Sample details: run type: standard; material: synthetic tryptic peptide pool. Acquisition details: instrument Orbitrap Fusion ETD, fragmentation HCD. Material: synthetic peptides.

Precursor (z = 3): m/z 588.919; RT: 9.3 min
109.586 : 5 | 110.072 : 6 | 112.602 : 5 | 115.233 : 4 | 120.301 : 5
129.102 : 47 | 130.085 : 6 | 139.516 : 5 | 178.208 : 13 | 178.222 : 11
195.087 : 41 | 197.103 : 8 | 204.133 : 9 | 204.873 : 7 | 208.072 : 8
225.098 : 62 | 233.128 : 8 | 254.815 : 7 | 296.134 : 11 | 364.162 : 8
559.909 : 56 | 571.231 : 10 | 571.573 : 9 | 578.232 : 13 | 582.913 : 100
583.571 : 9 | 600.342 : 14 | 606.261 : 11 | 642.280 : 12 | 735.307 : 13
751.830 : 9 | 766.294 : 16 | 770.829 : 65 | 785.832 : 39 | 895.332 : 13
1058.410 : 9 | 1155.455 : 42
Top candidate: THGGEKPYEC(+57.02)NQC(+57.02)GK (near certain)
PTMs: carbamidomethylation on C10 and carbamidomethylation on C13
Monoisotopic mass: 1763.7356 Da
Cleavages seen: 9 of 14
Precursor neutral mass: 1763.735 Da
Annotation:
582.91 p-H2O+++
129.10 y1-H2O
1155.46 y9
766.29 y6
735.31 y12++
578.23 y9++
895.33 y7
642.28 y10++
296.13 b3
606.26 y5
571.23 b10-H2O++
204.13 y2
1058.41 y8
364.16 y3
110.07 H immonium
130.09 y1-NH3